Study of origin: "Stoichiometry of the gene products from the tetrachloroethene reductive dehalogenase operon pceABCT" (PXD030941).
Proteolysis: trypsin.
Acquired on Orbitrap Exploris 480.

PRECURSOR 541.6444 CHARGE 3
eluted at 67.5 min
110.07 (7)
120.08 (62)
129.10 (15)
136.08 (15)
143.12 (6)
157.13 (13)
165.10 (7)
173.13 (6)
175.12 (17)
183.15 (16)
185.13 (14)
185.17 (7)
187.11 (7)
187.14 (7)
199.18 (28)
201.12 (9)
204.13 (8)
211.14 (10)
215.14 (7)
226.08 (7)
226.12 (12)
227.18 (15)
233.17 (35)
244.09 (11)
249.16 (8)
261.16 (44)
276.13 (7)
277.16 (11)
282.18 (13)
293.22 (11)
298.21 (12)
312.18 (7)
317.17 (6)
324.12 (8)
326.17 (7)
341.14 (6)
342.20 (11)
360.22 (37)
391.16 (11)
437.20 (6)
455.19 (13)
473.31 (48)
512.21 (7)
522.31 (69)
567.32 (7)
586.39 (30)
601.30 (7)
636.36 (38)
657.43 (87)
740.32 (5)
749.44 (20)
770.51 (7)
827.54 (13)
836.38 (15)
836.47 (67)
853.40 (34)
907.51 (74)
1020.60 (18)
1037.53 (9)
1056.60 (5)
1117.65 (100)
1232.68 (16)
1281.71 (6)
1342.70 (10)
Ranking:
* IIDPQNDGIAILVGGK: secure, 99%
Modified residues: none
Formula: C72H123N19O23
Calculated monoisotopic mass: 1621.9039 Da
Mass error: +4.6 ppm
Intensity explained: 38%
Bonds covered: 11 of 15
Cleavage: one end was not made by the enzyme
Order not fixed by the main ion series: P4-Q5, N6-D7, G15-K16
Annotated peaks: y7 = 657.43; y5 = 473.31; y3 = 261.16; y4 = 360.22; b8 = 853.40; y6 = 586.39; a2 = 199.18; y1-H2O = 129.10; b8-NH3 = 836.38; b2 = 227.18; y9 = 827.54; int DPQN = 455.19; int IAI = 298.21; b3 = 342.20; b10 = 1037.53; y2 = 204.13; int IDP = 326.17; y8 = 770.51; b5 = 567.32; int PQNDG = 512.21; y2-NH3 = 187.11; y13 = 1281.71; int DPQ = 341.14; y11 = 1056.60